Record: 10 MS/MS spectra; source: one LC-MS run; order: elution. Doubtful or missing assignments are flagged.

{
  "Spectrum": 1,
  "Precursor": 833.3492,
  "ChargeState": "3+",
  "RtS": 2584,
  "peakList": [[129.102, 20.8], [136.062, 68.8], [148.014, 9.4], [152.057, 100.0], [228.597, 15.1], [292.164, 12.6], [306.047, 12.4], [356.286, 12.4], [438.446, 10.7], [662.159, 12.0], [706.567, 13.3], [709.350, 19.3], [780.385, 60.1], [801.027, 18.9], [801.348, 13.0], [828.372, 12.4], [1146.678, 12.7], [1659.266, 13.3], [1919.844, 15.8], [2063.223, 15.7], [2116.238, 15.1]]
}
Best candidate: KYS(+79.97)ISSDNSDTTDSHATSTSASR
Probability: 10%
Other possibilities: KYSISS(+79.97)DNSDTTDSHATSTSASR (10%); KYSIS(+79.97)SDNSDTTDSHATSTSASR (10%); KYSISSDNS(+79.97)DTTDSHATSTSASR (10%)
Identified fragments, assuming the first: 780.385 y8; 709.350 y7; 292.164 b2

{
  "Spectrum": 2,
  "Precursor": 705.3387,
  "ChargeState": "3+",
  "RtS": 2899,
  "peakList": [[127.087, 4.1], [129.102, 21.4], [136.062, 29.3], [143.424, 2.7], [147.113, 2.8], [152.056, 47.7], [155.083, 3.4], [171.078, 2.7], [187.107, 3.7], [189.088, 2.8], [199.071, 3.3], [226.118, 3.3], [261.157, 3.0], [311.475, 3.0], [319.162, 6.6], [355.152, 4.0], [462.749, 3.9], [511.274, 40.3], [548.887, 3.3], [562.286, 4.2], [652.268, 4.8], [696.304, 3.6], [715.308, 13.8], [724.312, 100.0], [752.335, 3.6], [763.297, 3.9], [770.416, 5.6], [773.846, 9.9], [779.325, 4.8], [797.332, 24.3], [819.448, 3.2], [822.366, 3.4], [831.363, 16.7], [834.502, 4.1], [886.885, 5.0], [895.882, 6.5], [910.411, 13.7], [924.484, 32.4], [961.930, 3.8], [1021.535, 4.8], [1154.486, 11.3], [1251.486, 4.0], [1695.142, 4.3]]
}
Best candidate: GAPGPDGNNGAQGPPGPQGVQGGK
Probability: 90%
Molecular formula: C87H136N30O32
Mass error: +0.3 ppm
Species: Homo sapiens
Order not shown by the fragments: G1-P3, G4-G13, P15-G16, P17-Q21
Identified fragments: 511.274 y11++; 924.484 y10; 129.102 y1-H2O; 770.416 y8; 1021.535 y11; 763.297 b9-NH3; 462.749 y10++; 187.107 y2-NH3; 226.118 b3; 261.157 y3; 147.113 y1

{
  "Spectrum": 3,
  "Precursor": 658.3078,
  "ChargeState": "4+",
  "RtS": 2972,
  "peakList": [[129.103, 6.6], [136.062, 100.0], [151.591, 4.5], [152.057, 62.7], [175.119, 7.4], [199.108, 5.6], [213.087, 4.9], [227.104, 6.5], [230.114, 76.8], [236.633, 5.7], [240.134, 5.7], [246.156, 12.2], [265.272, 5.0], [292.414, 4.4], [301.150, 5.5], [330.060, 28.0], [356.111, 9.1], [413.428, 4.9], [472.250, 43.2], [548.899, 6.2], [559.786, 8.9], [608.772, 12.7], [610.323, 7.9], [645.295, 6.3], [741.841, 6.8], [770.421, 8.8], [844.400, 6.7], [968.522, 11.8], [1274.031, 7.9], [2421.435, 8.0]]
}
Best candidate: (-17.03)-QKSSPVNNHHS(+79.97)PGQTPTLGQPEAR
Probability: 45%
Other possibilities: (-17.03)-QKSSPVNNHHSPGQT(+79.97)PTLGQPEAR (35%); (-17.03)-QKSS(+79.97)PVNNHHSPGQTPTLGQPEAR (10%)
Identified fragments, assuming the first: 472.250 y4; 246.156 y2; 968.522 y9; 770.421 y7; 610.323 b6; 175.119 y1; 236.633 y4++; 240.134 b2

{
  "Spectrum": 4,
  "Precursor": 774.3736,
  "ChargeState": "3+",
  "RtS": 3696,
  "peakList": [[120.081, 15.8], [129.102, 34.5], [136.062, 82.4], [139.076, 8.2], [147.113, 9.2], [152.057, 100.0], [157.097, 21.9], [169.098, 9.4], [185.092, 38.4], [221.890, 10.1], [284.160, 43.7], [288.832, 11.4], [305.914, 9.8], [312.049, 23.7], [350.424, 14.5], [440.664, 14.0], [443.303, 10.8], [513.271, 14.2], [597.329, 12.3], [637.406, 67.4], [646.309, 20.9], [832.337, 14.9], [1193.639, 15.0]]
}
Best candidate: SPVLSNTTTEPASTMS(+79.97)PPPAKK
Probability: 60%
Other possibilities: SPVLSNTTTEPAST(+79.97)MSPPPAKK (15%); SPVLSNTTTEPAS(+79.97)TMSPPPAKK (15%)
Species: Homo sapiens
Identified fragments, assuming the first: 637.406 y6; 284.160 b3; 185.092 b2; 129.102 y1-H2O; 157.097 a2; 646.309 y12++; 1193.639 y12-H3PO4; 513.271 y10-H3PO4++; 169.098 internal PA; 147.113 y1

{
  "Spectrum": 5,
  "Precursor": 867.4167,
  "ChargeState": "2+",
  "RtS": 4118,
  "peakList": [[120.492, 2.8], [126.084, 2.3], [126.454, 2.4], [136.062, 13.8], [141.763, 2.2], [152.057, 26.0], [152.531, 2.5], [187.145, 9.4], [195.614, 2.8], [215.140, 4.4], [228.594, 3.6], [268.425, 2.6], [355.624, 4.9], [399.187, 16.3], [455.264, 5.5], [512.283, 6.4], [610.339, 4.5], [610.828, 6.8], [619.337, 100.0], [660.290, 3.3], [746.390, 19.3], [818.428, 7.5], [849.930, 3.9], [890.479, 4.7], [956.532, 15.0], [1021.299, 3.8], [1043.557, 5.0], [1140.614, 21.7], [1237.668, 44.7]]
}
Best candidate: TLS(+79.97)DPPSPLPHGPPNK
Probability: 85%
Other possibilities: T(+79.97)LSDPPSPLPHGPPNK (15%)
Molecular formula: C74H117N20O26P
Mass error: +0.2 ppm
Species: Homo sapiens
Order not shown by the fragments: T1-L2, S3-D4, P8-L9, P10-H11, P13-K16
Identified fragments, assuming the first: 619.337 y12++; 1237.668 y12; 1140.614 y11; 746.390 y7; 399.187 b4-H3PO4; 956.532 y9; 187.145 a2; 818.428 p-H3PO4++; 610.828 y12-NH3++; 512.283 y5; 455.264 y4; 1043.557 y10; 610.339 y12-H2O++; 215.140 b2

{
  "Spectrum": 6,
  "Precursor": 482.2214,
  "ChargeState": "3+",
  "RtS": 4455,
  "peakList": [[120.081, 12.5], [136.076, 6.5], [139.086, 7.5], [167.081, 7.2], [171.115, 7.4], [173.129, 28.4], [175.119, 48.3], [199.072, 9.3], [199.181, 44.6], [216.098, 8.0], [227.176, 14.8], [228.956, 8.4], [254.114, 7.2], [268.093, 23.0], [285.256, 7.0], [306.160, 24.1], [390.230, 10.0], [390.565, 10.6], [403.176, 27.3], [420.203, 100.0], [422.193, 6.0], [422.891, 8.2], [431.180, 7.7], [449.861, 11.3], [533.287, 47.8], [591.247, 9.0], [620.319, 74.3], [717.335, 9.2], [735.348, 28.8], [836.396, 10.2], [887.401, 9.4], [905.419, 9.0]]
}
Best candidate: ILSQS(+79.97)TDSLNMR
Probability: 55%
Other possibilities: ILS(+79.97)QSTDSLNMR (40%)
Species: Homo sapiens
Identified fragments, assuming the first: 420.203 y3; 620.319 y5; 175.119 y1; 533.287 y4; 199.181 a2; 735.348 y6; 403.176 y3-NH3; 306.160 y2; 227.176 b2; 836.396 y7; 717.335 y6-H2O; 905.419 y8-H3PO4; 216.098 internal SQ

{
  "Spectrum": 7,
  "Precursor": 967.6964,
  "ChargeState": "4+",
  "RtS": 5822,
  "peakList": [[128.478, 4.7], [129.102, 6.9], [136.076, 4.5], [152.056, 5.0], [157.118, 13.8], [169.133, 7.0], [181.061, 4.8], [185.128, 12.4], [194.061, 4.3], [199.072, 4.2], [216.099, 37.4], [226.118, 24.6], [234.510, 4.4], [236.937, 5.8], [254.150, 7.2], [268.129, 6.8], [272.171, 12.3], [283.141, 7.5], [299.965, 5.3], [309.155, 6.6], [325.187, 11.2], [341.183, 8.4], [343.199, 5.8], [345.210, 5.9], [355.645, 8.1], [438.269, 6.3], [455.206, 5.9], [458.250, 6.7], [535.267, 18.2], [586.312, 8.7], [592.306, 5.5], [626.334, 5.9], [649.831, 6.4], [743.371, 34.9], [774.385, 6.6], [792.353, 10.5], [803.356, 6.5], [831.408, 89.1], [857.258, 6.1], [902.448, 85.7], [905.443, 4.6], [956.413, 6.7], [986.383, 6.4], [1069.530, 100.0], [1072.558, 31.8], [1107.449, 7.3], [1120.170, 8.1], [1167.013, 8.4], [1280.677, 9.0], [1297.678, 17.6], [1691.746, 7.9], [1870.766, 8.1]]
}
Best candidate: ALASIYS(+79.97)PDHSSNNFSSSPSTPVGSPQGLAGTSQWPR
Probability: 20%
Other possibilities: ALASIYSPDHSSNNFSSS(+79.97)PSTPVGSPQGLAGTSQWPR (20%); ALASIYSPDHSSNNFSSSPSTPVGS(+79.97)PQGLAGTSQWPR (10%); ALASIYSPDHSSNNFSSSPST(+79.97)PVGSPQGLAGTSQWPR (10%)
Identified fragments, assuming the first: 831.408 y7; 902.448 y8; 216.099 internal SQ; 1072.558 y10; 226.118 internal PQ; 1297.678 y12; 185.128 b2; 272.171 y2; 325.187 b4-H2O; 586.312 y4; 341.183 internal PVGS; 283.141 internal PQG; 1107.449 b21-NH3++; 254.150 internal PVG; 458.250 y3; 774.385 y6; 438.269 b5-H2O; 343.199 b4; 592.306 y11-NH3++; 136.076 imm. Y

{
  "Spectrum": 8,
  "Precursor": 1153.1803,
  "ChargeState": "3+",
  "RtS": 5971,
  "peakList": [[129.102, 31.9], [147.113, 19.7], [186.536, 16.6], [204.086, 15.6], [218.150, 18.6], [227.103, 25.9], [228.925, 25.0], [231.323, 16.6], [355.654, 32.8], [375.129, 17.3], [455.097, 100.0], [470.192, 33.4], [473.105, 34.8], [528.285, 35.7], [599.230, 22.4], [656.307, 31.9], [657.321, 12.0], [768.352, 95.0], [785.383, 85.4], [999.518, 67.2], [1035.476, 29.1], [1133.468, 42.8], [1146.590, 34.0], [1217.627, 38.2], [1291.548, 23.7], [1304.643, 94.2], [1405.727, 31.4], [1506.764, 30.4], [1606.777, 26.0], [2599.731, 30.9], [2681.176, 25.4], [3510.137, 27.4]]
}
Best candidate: KTPEGDAS(+79.97)PSTPEENETTTTSAFTIQEYFAK
Probability: 55%
Other possibilities: KT(+79.97)PEGDASPSTPEENETTTTSAFTIQEYFAK (30%)
Species: Homo sapiens
Identified fragments, assuming the first: 768.352 b8-H3PO4; 1304.643 y11; 785.383 y6; 999.518 y8; 1133.468 b11-H2O; 1217.627 y10; 528.285 y4; 1146.590 y9; 470.192 internal PEEN; 129.102 y1-H2O; 1405.727 y12; 1506.764 y13; 227.103 internal PE; 599.230 internal PEENE; 147.113 y1; 218.150 y2; 657.321 y5

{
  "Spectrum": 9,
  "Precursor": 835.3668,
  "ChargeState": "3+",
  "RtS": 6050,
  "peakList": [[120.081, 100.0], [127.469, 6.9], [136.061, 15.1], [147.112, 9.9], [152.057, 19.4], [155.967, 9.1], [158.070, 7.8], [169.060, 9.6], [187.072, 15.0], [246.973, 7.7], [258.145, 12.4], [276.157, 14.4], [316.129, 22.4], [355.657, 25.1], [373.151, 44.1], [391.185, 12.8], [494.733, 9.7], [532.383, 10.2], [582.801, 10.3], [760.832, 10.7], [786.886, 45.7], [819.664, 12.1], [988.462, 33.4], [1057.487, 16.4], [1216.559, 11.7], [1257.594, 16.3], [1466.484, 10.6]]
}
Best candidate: EGFGLSENPFASLS(+79.97)PDEQKDEK
Probability: 80%
Other possibilities: EGFGLSENPFAS(+79.97)LSPDEQKDEK (10%)
Species: Homo sapiens
Identified fragments, assuming the first: 120.081 imm. F; 786.886 y14-H3PO4++; 373.151 b4-H2O; 988.462 y8; 316.129 b3-H2O; 1057.487 y18++; 1257.594 y11-H3PO4; 187.072 b2; 276.157 y2; 391.185 y3; 258.145 y2-H2O; 147.112 y1; 494.733 y8++; 169.060 b2-H2O

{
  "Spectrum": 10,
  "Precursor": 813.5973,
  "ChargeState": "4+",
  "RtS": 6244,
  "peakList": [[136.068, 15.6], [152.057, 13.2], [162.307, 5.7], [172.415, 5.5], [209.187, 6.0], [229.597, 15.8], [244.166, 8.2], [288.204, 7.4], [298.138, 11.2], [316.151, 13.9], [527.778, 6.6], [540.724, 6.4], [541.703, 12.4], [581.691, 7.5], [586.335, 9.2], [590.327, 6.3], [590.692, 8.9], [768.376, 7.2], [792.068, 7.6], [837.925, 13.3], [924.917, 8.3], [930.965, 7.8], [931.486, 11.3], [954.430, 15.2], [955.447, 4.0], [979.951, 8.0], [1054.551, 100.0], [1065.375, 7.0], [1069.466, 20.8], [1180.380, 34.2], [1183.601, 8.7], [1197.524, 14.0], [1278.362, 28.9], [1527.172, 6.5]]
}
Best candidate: (+42.01)-AARDS(+79.97)DS(+79.97)EEDLVSYGTGLEPLEEGERPK
Probability: 90%
Molecular formula: C129H205N35O59P2
Mass error: +0.3 ppm
Species: Homo sapiens
Order not shown by the fragments: A1-D10, V12-S13, Y14-L18, P20-E23, G24-R26, P27-K28
Identified fragments: 1054.551 y9; 1180.380 b10-H3PO4; 1278.362 b10; 837.925 y15++; 586.335 y5; 590.692 b10-H3PO4++; 1183.601 y10; 244.166 y2; 930.965 y17++; 527.778 y9++
Likely interfering peptide: DSLLQDGEFSMDLR (2+), giving 288.204 y2; 316.151 b3; 768.376 y6; 1069.466 y9; 1197.524 y10

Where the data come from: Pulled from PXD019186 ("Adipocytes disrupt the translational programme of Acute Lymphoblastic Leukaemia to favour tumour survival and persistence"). The sample was sourced from Homo sapiens. The study asks how bone marrow adipocytes change the signalling of acute lymphoblastic leukaemia cells. Nalm-6 cells were co-cultured with 3T3-L1 adipocytes or pre-adipocytes for 24 or 72 h, then profiled by label-free phosphoproteomics. There were two biological replicates per condition, each injected twice. Recorded for this sample: strain: Nalm-6; material: leukaemia cells isolated from co-culture; health: acute lymphoblastic leukaemia; medium: RPMI 1640 with 10% FBS; extract: phosphopeptides (TiO2 enrichment). The digestion used trypsin. For these measurements the instrument was Q Exactive.